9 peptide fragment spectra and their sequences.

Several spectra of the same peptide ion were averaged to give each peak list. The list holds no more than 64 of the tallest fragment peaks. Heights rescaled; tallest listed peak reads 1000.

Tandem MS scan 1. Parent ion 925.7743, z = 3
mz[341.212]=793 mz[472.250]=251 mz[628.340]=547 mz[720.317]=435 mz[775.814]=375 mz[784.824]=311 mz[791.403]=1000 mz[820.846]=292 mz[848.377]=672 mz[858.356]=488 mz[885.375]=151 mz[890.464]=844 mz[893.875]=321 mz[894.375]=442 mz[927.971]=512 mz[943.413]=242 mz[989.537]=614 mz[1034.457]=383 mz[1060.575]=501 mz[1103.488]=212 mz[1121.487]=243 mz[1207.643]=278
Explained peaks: 791.403 is y7, 890.464 is y8, 341.212 is y3, 848.377 is b8, 989.537 is y9, 628.340 is y6, 1060.575 is y10, 858.356 is b16^2+, 894.375 is b17^2+ M+1, 720.317 is b7, 1034.457 is b9, 775.814 is b15-18^2+, 893.875 is b17^2+, 784.824 is b15^2+, 1207.643 is y11, 472.250 is y4, 1121.487 is b10, 943.413 is b18^2+, 1103.488 is b10-18
ID: DGPVHDVQWSSSGSEFAVVYGVMPPK - probable, 90%
Order not shown by the fragments: D1-V7, S11-E15, G21-V22, P24-K26

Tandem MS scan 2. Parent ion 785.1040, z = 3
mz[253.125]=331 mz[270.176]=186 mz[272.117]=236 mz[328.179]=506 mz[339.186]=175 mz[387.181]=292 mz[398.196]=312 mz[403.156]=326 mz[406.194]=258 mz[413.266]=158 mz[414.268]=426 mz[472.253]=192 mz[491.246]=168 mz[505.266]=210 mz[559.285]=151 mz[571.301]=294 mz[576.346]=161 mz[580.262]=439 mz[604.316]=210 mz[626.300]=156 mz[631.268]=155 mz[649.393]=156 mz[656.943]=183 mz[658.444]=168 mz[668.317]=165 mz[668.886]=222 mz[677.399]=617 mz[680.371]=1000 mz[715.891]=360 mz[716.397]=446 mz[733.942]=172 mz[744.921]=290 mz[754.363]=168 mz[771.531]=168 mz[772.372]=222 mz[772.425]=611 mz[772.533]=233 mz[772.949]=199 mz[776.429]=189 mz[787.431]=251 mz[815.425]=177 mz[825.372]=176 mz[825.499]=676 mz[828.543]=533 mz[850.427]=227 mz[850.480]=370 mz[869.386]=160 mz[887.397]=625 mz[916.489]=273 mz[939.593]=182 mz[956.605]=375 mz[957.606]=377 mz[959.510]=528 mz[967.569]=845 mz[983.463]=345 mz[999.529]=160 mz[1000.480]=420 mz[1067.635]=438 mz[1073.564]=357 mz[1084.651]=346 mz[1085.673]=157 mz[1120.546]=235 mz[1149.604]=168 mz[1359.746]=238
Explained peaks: 887.397 is b9, 677.399 is y13^2+, 828.543 is y8, 1067.635 is y10-17, 1000.480 is b10, 957.606 is y9 M+1, 956.605 is y9, 1084.651 is y10, 983.463 is b10-17, 398.196 is int(PTAQ), 571.301 is b6, 387.181 is b4, 668.886 is y13-17^2+, 772.372 is b8, 733.942 is y14^2+, 658.444 is y6, 754.363 is b8-18, 771.531 is y7, 668.317 is b7-17, 869.386 is b9-18
ID: ASLDLANSDIPTAQQGLLTLIAK - probable, 90%
Order not shown by the fragments: A1-D4, L5-A6, N7-S8, P11-A13, L18-K23

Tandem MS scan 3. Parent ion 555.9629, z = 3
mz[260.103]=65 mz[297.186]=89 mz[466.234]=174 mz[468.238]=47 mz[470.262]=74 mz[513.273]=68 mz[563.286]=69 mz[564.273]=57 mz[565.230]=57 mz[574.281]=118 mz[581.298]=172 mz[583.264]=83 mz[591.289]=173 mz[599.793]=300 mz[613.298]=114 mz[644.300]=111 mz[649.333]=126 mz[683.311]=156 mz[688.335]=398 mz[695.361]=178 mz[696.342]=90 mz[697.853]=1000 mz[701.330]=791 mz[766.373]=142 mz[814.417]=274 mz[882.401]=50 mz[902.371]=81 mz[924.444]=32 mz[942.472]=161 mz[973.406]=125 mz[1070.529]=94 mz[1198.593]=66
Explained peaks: 697.853 is y12^2+, 701.330 is y6, 599.793 is y10^2+, 814.417 is y7, 591.289 is y10-17^2+, 581.298 is int(PVQQQ), 942.472 is y8, 683.311 is y6-18, 649.333 is y11^2+, 644.300 is y5, 1070.529 is y9, 513.273 is y4, 1198.593 is y10, 260.103 is int(MQ), 924.444 is y8-18
ID: ASLPVQQQLGMQHTK - secure, 99%
Order not shown by the fragments: A1-L3, Q12-K15

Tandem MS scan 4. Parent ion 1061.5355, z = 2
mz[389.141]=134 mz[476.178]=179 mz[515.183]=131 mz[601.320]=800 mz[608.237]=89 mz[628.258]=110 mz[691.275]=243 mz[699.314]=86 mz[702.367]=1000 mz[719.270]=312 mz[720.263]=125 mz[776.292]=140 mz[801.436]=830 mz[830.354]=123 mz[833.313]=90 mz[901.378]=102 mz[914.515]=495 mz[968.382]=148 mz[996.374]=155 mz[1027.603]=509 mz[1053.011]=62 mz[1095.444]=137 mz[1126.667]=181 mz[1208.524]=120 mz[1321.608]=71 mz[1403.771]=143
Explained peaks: 702.367 is y6, 801.436 is y7, 601.320 is y5, 1027.603 is y9, 914.515 is y8, 719.270 is b6, 691.275 is a6, 1126.667 is y10, 476.178 is b4, 996.374 is b9, 968.382 is a9, 1403.771 is y13, 776.292 is b7, 1095.444 is b10, 389.141 is b3, 515.183 is b5-18, 720.263 is b6 M+1, 1208.524 is b11, 833.313 is b8, 1321.608 is b12, 1053.011 is parent-17^2+
ID: DC[Carbamidomethyl]LSGWGGYVLIVTPTEVR - secure, 99%
Order not shown by the fragments: D1-L3, G5-W6, P15-R19

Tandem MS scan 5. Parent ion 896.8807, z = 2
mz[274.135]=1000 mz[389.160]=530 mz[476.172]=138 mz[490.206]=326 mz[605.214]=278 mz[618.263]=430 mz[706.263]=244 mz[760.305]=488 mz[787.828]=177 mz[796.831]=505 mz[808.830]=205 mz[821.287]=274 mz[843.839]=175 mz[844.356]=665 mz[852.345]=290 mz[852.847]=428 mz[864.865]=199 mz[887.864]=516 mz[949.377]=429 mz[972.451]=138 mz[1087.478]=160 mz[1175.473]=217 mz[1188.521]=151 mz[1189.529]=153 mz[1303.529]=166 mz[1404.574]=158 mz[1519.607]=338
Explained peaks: 274.135 is y3, 844.356 is y9, 389.160 is y4, 887.864 is parent-18^2+, 796.831 is y15^2+, 760.305 is b14^2+, 618.263 is y7, 949.377 is b8, 852.847 is b16^2+ M+1, 1519.607 is b14, 490.206 is y5, 852.345 is b16^2+, 605.214 is b5, 821.287 is b7, 706.263 is b6, 1175.473 is b10, 808.830 is b15^2+, 864.865 is parent-64^2+, 787.828 is y15-18^2+, 843.839 is b16-17^2+, 1303.529 is b12, 1087.478 is y11, 1404.574 is b13, 1189.529 is y12 M+1, 1188.521 is y12, 476.172 is b4, 972.451 is y10
ID: AEQM[Oxidation]ETDKPEGATDPSA - secure, 99%
Order not shown by the fragments: A1-E2, Q3-M4, P9-E10, G11-A12

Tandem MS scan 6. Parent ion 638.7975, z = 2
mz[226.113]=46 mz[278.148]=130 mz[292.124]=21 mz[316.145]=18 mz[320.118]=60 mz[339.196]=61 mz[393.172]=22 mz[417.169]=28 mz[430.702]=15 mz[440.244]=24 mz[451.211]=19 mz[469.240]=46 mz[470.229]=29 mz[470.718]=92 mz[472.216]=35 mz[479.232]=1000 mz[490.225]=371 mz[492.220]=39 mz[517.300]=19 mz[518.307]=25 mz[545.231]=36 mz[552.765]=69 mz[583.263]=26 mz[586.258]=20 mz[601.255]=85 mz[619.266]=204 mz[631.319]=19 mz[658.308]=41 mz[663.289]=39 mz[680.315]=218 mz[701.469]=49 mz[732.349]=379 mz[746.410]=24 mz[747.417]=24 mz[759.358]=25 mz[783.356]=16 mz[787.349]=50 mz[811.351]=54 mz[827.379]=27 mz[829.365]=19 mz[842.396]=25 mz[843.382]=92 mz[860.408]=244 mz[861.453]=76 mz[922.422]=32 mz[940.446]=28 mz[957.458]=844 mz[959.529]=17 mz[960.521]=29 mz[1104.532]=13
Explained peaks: 479.232 is y8^2+, 957.458 is y8, 732.349 is y6, 490.225 is y4, 860.408 is y7, 680.315 is int(PQLEPD), 619.266 is y5, 278.148 is y2, 843.382 is y7-17, 470.718 is y8-17^2+, 601.255 is y5-18, 552.765 is y9^2+, 339.196 is int(PQL), 320.118 is b3, 787.349 is b7, 226.113 is int(PQ), 658.308 is b6, 545.231 is b5, 472.216 is y4-18, 470.229 is y8-18^2+, 417.169 is b4, 842.396 is y7-18, 759.358 is a7, 393.172 is y3, 292.124 is a3, 430.702 is y7^2+, 1104.532 is y9
ID: DGFPQLEPDMK - secure, 99%
Order not shown by the fragments: D1-G2, M10-K11

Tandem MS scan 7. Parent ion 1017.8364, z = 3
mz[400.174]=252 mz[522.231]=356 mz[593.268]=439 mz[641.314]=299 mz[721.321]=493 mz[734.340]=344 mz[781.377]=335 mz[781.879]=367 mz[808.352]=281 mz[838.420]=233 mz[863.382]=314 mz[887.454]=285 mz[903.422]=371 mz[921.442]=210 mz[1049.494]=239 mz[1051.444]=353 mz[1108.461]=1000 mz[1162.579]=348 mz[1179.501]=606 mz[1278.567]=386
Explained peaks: 1108.461 is y11, 1179.501 is y12, 721.321 is b7, 593.268 is b6, 1278.567 is y13, 903.422 is b9-18, 522.231 is b5, 1051.444 is y10, 1162.579 is b11, 734.340 is y7, 863.382 is y8, 808.352 is b8, 400.174 is int(GIND), 1049.494 is b10, 921.442 is b9
ID: ATMFAAQSIQLGINDIVVAGGMESMSNAPK - probable, 90%
Order not shown by the fragments: A1-A5, G12-V17, G21-M22, S24-K30

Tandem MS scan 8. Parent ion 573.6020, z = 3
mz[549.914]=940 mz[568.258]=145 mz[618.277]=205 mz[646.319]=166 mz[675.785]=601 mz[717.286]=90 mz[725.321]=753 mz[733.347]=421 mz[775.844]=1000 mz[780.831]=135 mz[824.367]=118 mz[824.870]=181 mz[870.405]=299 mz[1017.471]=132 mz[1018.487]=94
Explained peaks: 775.844 is y13^2+, 549.914 is y14^3+, 725.321 is y12^2+, 675.785 is y11^2+, 733.347 is y6, 870.405 is y7, 618.277 is y10^2+, 824.870 is y14^2+ M+1, 646.319 is y5, 1017.471 is y8, 824.367 is y14^2+, 1018.487 is y8 M+1
ID: APTVDSMFHSQTQNR - secure, 99%
Order not shown by the fragments: S6-M7, Q11-R15

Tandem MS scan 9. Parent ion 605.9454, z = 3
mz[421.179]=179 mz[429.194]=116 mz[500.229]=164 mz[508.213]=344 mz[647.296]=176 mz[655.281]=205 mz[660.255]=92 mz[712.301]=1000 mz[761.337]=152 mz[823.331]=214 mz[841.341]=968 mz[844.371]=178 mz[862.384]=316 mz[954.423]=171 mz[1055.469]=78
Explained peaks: 712.301 is y6, 841.341 is y7, 508.213 is y4, 862.384 is b8, 823.331 is y7-18, 655.281 is y5, 421.179 is y3, 844.371 is b8-18, 647.296 is b6, 954.423 is y8, 500.229 is b5, 761.337 is b7, 429.194 is b4, 1055.469 is y9
ID: ALEDAFNTLEGFSC[Carbamidomethyl]NK - secure, 99%
Order not shown by the fragments: A1-D4, C14-K16

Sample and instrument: The specimen is from Zea mays. Fragmentation type: CID.